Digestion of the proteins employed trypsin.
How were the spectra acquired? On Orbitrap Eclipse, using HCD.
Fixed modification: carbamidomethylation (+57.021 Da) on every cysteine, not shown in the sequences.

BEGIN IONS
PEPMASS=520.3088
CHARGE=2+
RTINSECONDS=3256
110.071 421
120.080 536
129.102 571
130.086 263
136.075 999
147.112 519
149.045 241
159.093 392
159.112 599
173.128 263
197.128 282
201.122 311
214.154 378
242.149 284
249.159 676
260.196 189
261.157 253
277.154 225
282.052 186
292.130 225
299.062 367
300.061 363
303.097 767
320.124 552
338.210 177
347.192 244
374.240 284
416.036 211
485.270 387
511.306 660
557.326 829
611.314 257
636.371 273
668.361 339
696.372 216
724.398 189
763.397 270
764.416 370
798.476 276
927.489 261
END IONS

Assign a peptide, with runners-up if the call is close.
QLIQPIAEK
Est. probability: 99%
Could also be: none in contention

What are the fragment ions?
147.112 (y1) | 347.192 (y3) | 557.326 (y5) | 798.476 (y7) | 242.149 (b2) | 129.102 (y1-18) | 130.086 (y1-17) | 668.361 (y6-17) | 338.210 (b3-17) | 214.154 (a2) | 511.306 (parent-18^2)

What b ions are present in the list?
b2.

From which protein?
Nucleoredoxin (Nxn, A0A8C2M2Q5), residues 346 to 354 (not unique: other genes encoding it, 1).

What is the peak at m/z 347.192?
The signal at m/z 347.192 corresponds to y3, namely the last 3 residues (AEK), charge 1+.

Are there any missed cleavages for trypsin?
None present.